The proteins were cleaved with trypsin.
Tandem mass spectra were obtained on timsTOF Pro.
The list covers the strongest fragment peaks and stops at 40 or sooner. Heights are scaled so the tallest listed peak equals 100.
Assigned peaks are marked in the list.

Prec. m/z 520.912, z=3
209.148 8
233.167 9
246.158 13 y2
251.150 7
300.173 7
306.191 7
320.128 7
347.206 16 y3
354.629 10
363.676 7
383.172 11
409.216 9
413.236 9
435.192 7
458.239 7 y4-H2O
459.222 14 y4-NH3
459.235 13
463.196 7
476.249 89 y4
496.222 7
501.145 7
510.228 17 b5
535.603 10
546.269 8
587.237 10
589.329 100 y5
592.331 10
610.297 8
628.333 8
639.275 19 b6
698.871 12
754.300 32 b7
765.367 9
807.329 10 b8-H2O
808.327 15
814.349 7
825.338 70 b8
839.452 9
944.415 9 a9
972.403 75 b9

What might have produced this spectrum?
TGDHVEDAFIETAR, 0.99

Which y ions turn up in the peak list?
y2, y3, y4 and y5.

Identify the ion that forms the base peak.
The m/z 589.329 peak is y5, meaning the last 5 residues (IETAR), charge 1+.